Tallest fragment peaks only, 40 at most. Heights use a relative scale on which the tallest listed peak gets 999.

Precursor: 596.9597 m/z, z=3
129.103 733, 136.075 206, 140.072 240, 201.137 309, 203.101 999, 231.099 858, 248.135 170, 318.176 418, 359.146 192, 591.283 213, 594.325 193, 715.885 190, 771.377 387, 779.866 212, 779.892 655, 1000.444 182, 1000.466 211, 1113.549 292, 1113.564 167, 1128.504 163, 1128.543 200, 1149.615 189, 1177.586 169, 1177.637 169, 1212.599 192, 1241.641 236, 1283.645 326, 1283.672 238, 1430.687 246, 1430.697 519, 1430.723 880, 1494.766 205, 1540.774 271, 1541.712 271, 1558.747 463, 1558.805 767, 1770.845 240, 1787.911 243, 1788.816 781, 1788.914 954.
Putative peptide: TEQFASM[Oxidation]RDLYIKNG [highly likely, 90%]
Modified residues: oxidation on M7; Chemical formula: C77H121N21O26S; Error: +3.4 ppm; Share of listed intensity explained: 45%; Bonds covered: 6 of 14; Neutral mass: 1787.857 Da; Stretches of unproven order: T1-E2, S6-L10, Y11-I12, K13-G15
Peak annotations: a2 203.10; b2 231.10; y13++ 779.89; y12 1430.70; y13 1558.75; y3 318.18; y13-NH3++ 771.38; y11 1283.65; y13-H2O 1540.77; y13-NH3 1541.71; precursor-NH3+++ 591.28; imm. Y 136.08; y13-CH4SO 1494.77; y5 594.33; b3 359.15; y10 1212.60; y12++ 715.89

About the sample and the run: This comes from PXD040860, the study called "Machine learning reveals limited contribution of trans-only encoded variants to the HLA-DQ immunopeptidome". Sample organism: Homo sapiens. Sample conditions: run type: fraction series; strain: IHW09063; material: HLA-homozygous B lymphoblastoid cells; medium: RPMI with 15% fetal bovine serum and sodium pyruvate; extract: HLA-DQ-bound peptides (SPVL3 antibody affinity eluate); fraction: RP-HPLC fraction 21. Measurement was carried out with no protease digestion. Spectra from TripleTOF 5600.